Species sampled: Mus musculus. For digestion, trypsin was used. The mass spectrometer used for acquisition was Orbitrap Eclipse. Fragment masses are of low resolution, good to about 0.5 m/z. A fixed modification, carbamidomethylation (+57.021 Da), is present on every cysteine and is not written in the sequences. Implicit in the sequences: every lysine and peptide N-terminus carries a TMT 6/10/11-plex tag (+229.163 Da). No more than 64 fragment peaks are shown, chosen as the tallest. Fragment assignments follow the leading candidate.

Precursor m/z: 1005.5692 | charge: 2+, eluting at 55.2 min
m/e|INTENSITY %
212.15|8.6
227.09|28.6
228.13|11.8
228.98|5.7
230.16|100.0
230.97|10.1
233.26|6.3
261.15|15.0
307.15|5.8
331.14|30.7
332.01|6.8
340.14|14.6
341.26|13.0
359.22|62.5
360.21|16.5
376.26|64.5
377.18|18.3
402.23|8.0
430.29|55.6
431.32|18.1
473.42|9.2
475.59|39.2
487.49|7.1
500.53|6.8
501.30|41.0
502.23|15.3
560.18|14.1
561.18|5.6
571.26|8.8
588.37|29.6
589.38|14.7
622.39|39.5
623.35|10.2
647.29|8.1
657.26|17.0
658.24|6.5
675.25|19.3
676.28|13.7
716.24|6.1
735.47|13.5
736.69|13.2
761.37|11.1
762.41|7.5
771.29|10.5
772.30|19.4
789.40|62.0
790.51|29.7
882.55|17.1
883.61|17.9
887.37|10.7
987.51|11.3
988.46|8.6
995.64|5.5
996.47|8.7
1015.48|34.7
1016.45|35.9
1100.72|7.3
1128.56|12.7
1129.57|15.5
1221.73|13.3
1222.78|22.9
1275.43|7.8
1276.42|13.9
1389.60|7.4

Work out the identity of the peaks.
- y1 +K, 376.26
- y3 +FV, 622.39
- y4 +L, 735.47
- y5 +F, 882.55
- y6 +I, 995.64
- y8 +PE, 1221.73
- b1 +E, 359.22
- b2 +A, 430.29
- b3 +A, 501.30
- b4 +S, 588.37
- b5 +S, 675.25
- b6 +N, 789.40
- b8 +PE, 1015.48
- b9 +I, 1128.56
- b4-NH3, 571.26
- b5-H2O, 657.26
- b6-NH3, 772.30
- a1, 331.14
- a2, 402.23
- a3, 473.42
- a5, 647.29
- a6, 761.37
- a8, 987.51
- a9, 1100.72
- precursor-H2O++, 996.47
- b1 13C, 360.21
- y1 13C, 377.18
- b2 13C, 431.32
- b3 13C, 502.23
- b4 13C, 589.38
- y3 13C, 623.35
- b5-H2O 13C, 658.24
- b6 13C, 790.51

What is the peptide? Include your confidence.
EAASSNPEIFLFVK
Confidence: 99%
Close rivals: none close

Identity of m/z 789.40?
The signal at m/z 789.40 corresponds to b6, namely the first 6 residues (EAASSN), charge 1+.

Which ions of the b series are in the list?
b1, b2, b3, b4, b5, b6, b8 and b9.

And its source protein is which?
Chloride intracellular channel protein (Clic5, A0A668KLB7), residues 242 to 255.